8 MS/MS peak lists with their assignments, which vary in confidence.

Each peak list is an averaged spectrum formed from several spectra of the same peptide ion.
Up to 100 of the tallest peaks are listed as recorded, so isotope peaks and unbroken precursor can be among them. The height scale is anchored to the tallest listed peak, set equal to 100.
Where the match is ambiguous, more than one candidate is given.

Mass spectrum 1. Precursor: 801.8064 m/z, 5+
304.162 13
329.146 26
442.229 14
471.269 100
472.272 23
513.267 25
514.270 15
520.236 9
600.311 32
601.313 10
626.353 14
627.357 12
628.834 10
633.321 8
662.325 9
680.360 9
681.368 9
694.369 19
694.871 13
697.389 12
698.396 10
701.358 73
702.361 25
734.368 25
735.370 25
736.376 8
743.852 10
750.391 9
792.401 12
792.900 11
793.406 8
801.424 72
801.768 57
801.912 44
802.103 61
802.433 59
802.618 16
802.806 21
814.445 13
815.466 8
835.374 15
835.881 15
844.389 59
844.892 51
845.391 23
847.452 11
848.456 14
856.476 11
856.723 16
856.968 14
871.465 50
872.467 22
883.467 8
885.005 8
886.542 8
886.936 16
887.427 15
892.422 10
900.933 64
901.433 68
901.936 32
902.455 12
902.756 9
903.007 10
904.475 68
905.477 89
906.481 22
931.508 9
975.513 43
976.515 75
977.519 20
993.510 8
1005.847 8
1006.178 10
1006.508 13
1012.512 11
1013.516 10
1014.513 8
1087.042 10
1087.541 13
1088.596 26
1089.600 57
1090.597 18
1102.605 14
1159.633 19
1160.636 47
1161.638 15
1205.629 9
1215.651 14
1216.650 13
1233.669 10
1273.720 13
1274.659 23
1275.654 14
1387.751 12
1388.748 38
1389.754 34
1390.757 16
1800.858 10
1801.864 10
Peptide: LFNN(+0.98)KPDEHLDYSN(+0.98)IPTVVFSHPPIGTVGLTEPQAR (prob. 0.45); LFN(+0.98)NKPDEHLDYSN(+0.98)IPTVVFSHPPIGTVGLTEPQAR (prob. 0.40)
Same sequence; the site is what is uncertain.
Protein match: Glutathione reductase (gor, P06715) | Position in protein: 325-360
Explained peaks (top candidate): 471.27 y4, 472.27 y4 M+1, 600.31 y5, 601.31 y5 M+1, 701.36 y6, 702.36 y6 M+1, 814.45 y7, 871.47 y8, 872.47 y8 M+1

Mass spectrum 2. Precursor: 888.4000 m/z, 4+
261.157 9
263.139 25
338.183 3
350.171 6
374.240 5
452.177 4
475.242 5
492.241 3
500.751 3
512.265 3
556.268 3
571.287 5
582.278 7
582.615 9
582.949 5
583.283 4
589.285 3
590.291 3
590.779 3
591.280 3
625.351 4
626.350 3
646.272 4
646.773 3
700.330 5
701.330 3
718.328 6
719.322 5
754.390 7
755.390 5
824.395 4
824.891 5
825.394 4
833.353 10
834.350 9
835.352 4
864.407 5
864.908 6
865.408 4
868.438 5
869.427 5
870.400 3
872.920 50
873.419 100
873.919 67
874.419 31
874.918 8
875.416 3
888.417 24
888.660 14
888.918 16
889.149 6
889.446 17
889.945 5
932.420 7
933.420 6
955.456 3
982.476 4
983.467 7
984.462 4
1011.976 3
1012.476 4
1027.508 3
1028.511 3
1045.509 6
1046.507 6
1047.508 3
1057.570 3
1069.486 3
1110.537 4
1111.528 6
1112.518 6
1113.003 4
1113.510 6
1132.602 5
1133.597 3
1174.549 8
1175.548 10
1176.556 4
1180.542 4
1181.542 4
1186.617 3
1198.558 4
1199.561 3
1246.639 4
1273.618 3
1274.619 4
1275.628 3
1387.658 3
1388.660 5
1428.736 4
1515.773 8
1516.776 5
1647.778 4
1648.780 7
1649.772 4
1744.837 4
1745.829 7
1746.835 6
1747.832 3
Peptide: LFNHLEN(+0.98)NQSQSN(+0.98)GGYPPYN(+0.98)VELVDENHYR (prob. 0.50); LFNHLENN(+0.98)QSQSN(+0.98)GGYPPYN(+0.98)VELVDENHYR (prob. 0.45)
Same sequence; the site is what is uncertain.
Protein match: Small heat shock protein IbpA (ibpA, P0C054) | Position in protein: 19-48
Explained peaks (top candidate): 261.16 b2, 338.18 y2, 475.24 y3, 492.24 b8^2+, 512.27 b4, 556.27 b9^2+, 571.29 y4-18, 582.62 y14^3+, 582.95 y14^3+ M+1, 583.28 y14^3+ M+2, 589.29 y4, 590.78 b10-18^2+, 591.28 b10-17^2+, 625.35 b5, 626.35 b5 M+1, 700.33 y5-18, 701.33 int. PPYN(+0.98)VE, 718.33 y5, 719.32 y5 M+1, 754.39 b6, 755.39 b6 M+1, 824.89 y13^2+, 825.39 y13^2+ M+1, 833.35 y6, 834.35 y6 M+1, 835.35 y6 M+2, 864.41 y14-18^2+, 864.91 y14-18^2+ M+1, 865.41 y14-18^2+ M+2, 869.43 b7, 873.42 y14^2+, 873.92 y14^2+ M+1, 874.42 y14^2+ M+2, 874.92 y14^2+ M+3, 888.42 p^4+, 888.66 p^4+ M+1, 888.92 p^4+ M+2, 932.42 y7, 933.42 y7 M+1, 983.47 b8, 984.46 b8 M+1, 1011.98 y17^2+, 1012.48 y17^2+ M+1, 1027.51 y8-18, 1028.51 y8-18 M+1, 1045.51 y8, 1046.51 y8 M+1, 1047.51 y8 M+2, 1069.49 y18^2+, 1111.53 b9, 1112.52 b9 M+1, 1113.00 y19^2+, 1113.51 y19^2+ M+1, 1174.55 y9, 1175.55 y9 M+1, 1176.56 y9 M+2, 1180.54 b10-18, 1181.54 b10-18 M+1, 1198.56 b10, 1199.56 b10 M+1, 1273.62 y10, 1274.62 y10 M+1, 1275.63 y10 M+2, 1388.66 y11, 1648.78 y13, 1649.77 y13 M+1, 1745.83 y14, 1746.84 y14 M+1, 1747.83 y14 M+2

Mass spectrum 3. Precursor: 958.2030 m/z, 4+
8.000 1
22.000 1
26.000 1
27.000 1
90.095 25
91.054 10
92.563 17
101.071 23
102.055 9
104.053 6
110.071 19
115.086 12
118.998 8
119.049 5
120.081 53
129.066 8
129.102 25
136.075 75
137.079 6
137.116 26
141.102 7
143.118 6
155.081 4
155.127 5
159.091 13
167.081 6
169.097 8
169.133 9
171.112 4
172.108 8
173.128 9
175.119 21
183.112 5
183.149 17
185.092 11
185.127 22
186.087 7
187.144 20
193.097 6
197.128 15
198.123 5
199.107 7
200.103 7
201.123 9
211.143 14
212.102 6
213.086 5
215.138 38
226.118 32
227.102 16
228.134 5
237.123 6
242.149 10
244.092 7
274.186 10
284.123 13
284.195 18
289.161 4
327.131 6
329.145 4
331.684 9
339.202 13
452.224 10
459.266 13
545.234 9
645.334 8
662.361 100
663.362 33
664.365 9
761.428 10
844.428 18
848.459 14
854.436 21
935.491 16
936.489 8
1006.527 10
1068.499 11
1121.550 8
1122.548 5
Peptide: KTLVYCSEGSPEGFN(+0.98)PQLFTSGTTYDASSVPLYNR (prob. 0.90)
Formula: C170H253N41O58S | Protein match: Dipeptide-binding protein (dppA, P23847) | Position in protein: 29-63
Explained peaks: 101.07 immonium Q, 102.06 immonium E, 120.08 immonium F, 136.08 immonium Y, 137.08 immonium Y M+1, 175.12 y1, 284.12 int. PEG, 289.16 y2, 331.68 y5^2+, 339.20 int. PQL, 452.22 y3, 645.33 y5-17, 662.36 y5, 663.36 y5 M+1, 664.37 y5 M+2, 761.43 y6, 848.46 y7, 935.49 y8, 936.49 y8 M+1, 1006.53 y9, 1068.50 b10, 1121.55 y10, 1122.55 y10 M+1

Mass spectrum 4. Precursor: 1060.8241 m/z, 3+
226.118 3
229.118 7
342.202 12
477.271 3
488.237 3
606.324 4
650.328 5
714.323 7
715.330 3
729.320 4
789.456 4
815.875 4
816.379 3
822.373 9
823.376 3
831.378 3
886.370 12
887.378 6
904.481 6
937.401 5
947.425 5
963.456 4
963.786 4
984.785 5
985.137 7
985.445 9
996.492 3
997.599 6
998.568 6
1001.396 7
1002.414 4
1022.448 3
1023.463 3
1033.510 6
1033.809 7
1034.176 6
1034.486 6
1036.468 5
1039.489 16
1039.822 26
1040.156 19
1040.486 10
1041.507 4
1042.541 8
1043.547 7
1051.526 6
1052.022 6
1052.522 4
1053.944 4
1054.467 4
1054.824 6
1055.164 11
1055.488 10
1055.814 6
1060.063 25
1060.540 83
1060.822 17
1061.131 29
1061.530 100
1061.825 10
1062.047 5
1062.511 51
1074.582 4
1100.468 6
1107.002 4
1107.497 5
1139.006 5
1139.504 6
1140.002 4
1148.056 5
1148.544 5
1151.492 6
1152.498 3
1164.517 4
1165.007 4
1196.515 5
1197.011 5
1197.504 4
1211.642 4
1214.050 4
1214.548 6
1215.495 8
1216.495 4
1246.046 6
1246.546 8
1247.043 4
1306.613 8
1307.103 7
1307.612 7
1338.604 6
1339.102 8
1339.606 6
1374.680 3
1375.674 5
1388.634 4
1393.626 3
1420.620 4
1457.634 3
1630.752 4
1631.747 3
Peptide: LDLYGKVDGLHYFSDNKDVDGDQTYM(+15.99)R (prob. 0.99)
Formula: C139H206N36O48S | Protein match: Outer membrane porin C (ompC, P06996) | Position in protein: 32-58
Explained peaks: 229.12 b2, 342.20 b3, 606.32 b11^2+, 650.33 y5-64, 714.32 y5, 715.33 y5 M+1, 729.32 y12^2+, 789.46 b7, 822.37 y7-64, 823.38 y7-64 M+1, 886.37 y7, 887.38 y7 M+1, 904.48 b8, 937.40 y8-64, 984.79 y25^3+, 1001.40 y8, 1002.41 y8 M+1, 1036.47 y9-64, 1039.49 p-64^3+, 1039.82 p-64^3+ M+1, 1040.16 p-64^3+ M+2, 1040.49 p-64^3+ M+3, 1053.94 y17^2+, 1054.82 p-18^3+, 1055.16 p-18^3+ M+1, 1055.49 p-18^3+ M+2, 1055.81 p-18^3+ M+3, 1060.82 p^3+, 1074.58 b10, 1100.47 y9, 1107.00 y19-64^2+, 1107.50 y19-64^2+ M+1, 1139.01 y19^2+, 1139.50 y19^2+ M+1, 1140.00 y19^2+ M+2, 1148.06 b20^2+, 1148.54 b20^2+ M+1, 1151.49 y10-64, 1152.50 y10-64 M+1, 1164.52 y20-64^2+, 1165.01 y20-64^2+ M+1, 1196.52 y20^2+, 1197.01 y20^2+ M+1, 1197.50 y20^2+ M+2, 1211.64 b11, 1214.05 y21-64^2+, 1214.55 y21-64^2+ M+1, 1215.50 y10, 1216.50 y10 M+1, 1246.05 y21^2+, 1246.55 y21^2+ M+1, 1247.04 y21^2+ M+2, 1306.61 y23-64^2+, 1307.10 y23-64^2+ M+1, 1307.61 y23-64^2+ M+2, 1338.60 y23^2+, 1339.10 y23^2+ M+1, 1339.61 y23^2+ M+2, 1393.63 y12-64, 1457.63 y12

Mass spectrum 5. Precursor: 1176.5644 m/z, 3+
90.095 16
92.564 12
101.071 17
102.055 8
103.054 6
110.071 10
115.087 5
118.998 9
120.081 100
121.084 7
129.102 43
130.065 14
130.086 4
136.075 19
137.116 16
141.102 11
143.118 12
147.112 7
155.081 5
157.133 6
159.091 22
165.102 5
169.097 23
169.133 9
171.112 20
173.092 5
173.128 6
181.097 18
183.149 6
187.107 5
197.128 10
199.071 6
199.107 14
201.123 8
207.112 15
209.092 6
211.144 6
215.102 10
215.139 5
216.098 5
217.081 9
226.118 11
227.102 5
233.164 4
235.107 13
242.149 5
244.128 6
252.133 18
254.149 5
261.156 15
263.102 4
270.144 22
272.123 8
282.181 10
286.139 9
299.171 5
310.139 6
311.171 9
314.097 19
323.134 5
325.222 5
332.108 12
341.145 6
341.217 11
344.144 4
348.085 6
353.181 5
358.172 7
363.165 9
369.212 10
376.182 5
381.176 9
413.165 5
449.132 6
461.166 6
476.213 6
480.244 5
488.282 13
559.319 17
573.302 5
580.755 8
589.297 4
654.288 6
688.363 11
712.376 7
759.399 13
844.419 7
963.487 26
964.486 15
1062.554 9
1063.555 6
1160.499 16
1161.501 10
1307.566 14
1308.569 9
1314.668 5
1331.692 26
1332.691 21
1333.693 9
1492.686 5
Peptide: KPVNSWTCEDFLAVDESFQPTAVGFAEALNNK (prob. 0.90)
Formula: C158H235N39O51S | Protein match: Acid stress chaperone HdeA (hdeA, P0AES9) | Position in protein: 32-63
Explained peaks: 101.07 immonium Q, 102.06 immonium E, 120.08 immonium F, 121.08 immonium F M+1, 129.10 y1-18, 130.09 y1-17, 147.11 y1, 159.09 immonium W, 244.13 y2-17, 252.13 int. PTA-18, 261.16 y2, 270.14 int. PTA, 272.12 int. AEA, 286.14 int. AVD, 299.17 int. ALN, 311.17 int. PVN, 314.10 int. DES-18, 325.22 b3, 332.11 int. DES, 344.14 int. VDE, 348.09 int. CED, 358.17 y3-17, 363.17 int. SFQ, 369.21 int. PTAV, 376.18 int. DFL, 449.13 int. TCED, 488.28 y4, 559.32 y5, 573.30 int. PTAVGF, 580.76 b10^2+, 654.29 b11^2+, 688.36 y6, 712.38 b6, 759.40 y7, 963.49 y9, 964.49 y9 M+1, 1062.55 y10, 1063.56 y10 M+1, 1160.50 b10, 1161.50 b10 M+1, 1307.57 b11, 1308.57 b11 M+1, 1314.67 y13-17, 1331.69 y13, 1332.69 y13 M+1, 1333.69 y13 M+2, 1492.69 y27-18^2+

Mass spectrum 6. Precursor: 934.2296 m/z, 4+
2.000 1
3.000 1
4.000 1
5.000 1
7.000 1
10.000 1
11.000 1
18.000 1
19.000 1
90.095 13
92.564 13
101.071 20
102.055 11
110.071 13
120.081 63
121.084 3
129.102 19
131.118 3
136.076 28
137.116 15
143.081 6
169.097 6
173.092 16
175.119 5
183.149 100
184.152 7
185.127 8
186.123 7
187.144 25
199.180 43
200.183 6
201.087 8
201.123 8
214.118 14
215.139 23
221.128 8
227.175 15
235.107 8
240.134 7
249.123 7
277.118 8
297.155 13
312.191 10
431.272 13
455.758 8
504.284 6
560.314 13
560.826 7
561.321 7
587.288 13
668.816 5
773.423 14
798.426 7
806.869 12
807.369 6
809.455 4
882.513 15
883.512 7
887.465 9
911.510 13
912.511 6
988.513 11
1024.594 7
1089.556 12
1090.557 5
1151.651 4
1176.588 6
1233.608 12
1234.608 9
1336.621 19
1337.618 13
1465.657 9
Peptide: LIPITSQNRIPLLQNGTFDFECGSTTNNVERQK (prob. 0.90)
Formula: C161H261N47O53S | Protein match: Glutamate/aspartate import solute-binding protein (gltI, P37902) | Position in protein: 90-122
Explained peaks: 101.07 immonium Q, 102.06 immonium E, 120.08 immonium F, 121.08 immonium F M+1, 129.10 y1-18, 199.18 a2, 200.18 a2 M+1, 227.18 b2, 312.19 int. PIT, 431.27 y3, 560.31 y4, 561.32 y4 M+1, 668.82 y12^2+, 773.42 y6, 806.87 y14^2+, 807.37 y14^2+ M+1, 887.47 y7, 988.51 y8, 1089.56 y9, 1090.56 y9 M+1, 1176.59 y10, 1233.61 y11, 1234.61 y11 M+1, 1336.62 y12, 1337.62 y12 M+1, 1465.66 y13

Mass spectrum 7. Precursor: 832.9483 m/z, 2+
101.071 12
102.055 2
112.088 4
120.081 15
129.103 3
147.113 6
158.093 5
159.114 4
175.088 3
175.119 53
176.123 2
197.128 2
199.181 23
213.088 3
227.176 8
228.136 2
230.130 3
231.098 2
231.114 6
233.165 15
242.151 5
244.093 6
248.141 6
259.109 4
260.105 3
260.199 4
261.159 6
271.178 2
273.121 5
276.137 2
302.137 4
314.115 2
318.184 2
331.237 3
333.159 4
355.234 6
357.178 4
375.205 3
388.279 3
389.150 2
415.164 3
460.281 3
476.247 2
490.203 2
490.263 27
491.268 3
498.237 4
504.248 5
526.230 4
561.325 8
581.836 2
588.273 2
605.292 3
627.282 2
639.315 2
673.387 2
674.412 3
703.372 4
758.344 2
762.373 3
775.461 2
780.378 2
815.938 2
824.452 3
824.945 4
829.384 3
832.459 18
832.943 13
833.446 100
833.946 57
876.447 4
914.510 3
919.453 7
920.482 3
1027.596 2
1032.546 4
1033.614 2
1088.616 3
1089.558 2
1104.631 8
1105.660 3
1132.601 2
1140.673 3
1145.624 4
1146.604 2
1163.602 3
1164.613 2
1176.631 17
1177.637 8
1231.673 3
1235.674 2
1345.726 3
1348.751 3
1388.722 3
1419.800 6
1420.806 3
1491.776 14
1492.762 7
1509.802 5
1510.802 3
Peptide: LIQFGWE(+15.99)TITEALK (prob. 0.99)
Formula: C78H121N17O23 | Protein match: Ketol-acid reductoisomerase (NADP(+)) (ilvC, P05793) | Position in protein: 253-266
Explained peaks: 101.07 immonium Q, 102.06 immonium E, 120.08 immonium F, 129.10 y1-18, 147.11 y1, 199.18 a2, 227.18 b2, 260.20 y2, 302.14 int. TEA, 331.24 y3, 333.16 int. QFG, 355.23 b3, 389.15 int. GWE(+15.99), 460.28 y4, 490.20 int. GWE(+15.99)T, 561.33 y5, 674.41 y6, 775.46 y7, 824.45 p-17^2+, 824.95 p-17^2+ M+1, 832.94 p^2+, 920.48 y8, 1089.56 y9-17, 1163.60 y10, 1164.61 y10 M+1

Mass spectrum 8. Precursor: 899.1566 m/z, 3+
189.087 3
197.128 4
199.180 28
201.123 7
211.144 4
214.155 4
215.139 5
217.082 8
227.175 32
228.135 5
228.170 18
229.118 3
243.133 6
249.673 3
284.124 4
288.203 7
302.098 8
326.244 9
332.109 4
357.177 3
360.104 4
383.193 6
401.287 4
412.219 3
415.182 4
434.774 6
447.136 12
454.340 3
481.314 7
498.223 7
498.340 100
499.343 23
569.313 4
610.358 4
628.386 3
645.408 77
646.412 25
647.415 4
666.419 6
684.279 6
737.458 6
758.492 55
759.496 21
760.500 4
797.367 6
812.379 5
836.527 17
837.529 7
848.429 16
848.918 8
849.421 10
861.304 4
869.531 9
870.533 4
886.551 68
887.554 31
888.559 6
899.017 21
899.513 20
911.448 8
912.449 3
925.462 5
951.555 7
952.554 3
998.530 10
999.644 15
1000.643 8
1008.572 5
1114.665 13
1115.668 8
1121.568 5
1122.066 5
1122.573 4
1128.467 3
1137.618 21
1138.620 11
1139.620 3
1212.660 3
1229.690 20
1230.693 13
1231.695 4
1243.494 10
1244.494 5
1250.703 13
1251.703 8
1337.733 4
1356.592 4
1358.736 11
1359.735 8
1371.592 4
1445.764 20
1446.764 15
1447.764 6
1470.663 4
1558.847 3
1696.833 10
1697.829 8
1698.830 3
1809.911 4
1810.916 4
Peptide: LIVKPN(+0.98)AVN(+0.98)GELSEDDIQLFPLLR (prob. 0.99)
Formula: C122H199N29O39 | Protein match: Glutaredoxin 2 (grxB, P0AC59) | Position in protein: 157-180
Explained peaks: 189.09 int. SE-28, 199.18 a2, 201.12 int. LS, 211.14 int. PL, 215.14 int. EL-28, 217.08 int. SE, 227.18 b2, 228.17 int. VK, 229.12 int. DI, 243.13 int. EL, 249.67 y4^2+, 284.12 int. PN(+0.98)A, 288.20 y2, 302.10 int. N(+0.98)GE, 326.24 b3, 332.11 int. SED, 357.18 int. DIQ, 360.10 int. EDD, 383.19 int. PN(+0.98)AV, 401.29 y3, 412.22 int. KPN(+0.98)A, 415.18 int. N(+0.98)GEL, 447.14 int. SEDD, 454.34 b4, 481.31 y4-17, 498.22 int. PN(+0.98)AVN(+0.98), 498.34 y4, 499.34 y4 M+1, 569.31 b11^2+, 628.39 y5-17, 645.41 y5, 646.41 y5 M+1, 647.42 y5 M+2, 666.42 b6, 737.46 b7, 758.49 y6, 759.50 y6 M+1, 760.50 y6 M+2, 836.53 b8, 837.53 b8 M+1, 848.92 b16^2+, 849.42 b16^2+ M+1, 869.53 y7-17, 870.53 y7-17 M+1, 886.55 y7, 887.55 y7 M+1, 888.56 y7 M+2, 951.56 b9, 952.55 b9 M+1, 999.64 y8, 1000.64 y8 M+1, 1008.57 b10, 1114.67 y9, 1115.67 y9 M+1, 1121.57 y20^2+, 1122.07 y20^2+ M+1, 1122.57 y20^2+ M+2, 1137.62 b11, 1138.62 b11 M+1, 1139.62 b11 M+2, 1212.66 y10-17, 1229.69 y10, 1230.69 y10 M+1, 1231.70 y10 M+2, 1250.70 b12, 1251.70 b12 M+1, 1337.73 b13, 1358.74 y11, 1359.74 y11 M+1, 1445.76 y12, 1446.76 y12 M+1, 1447.76 y12 M+2, 1558.85 y13, 1696.83 b16, 1697.83 b16 M+1, 1698.83 b16 M+2, 1809.91 b17, 1810.92 b17 M+1

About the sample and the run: Species sampled: Escherichia coli. Fragmentation type: HCD.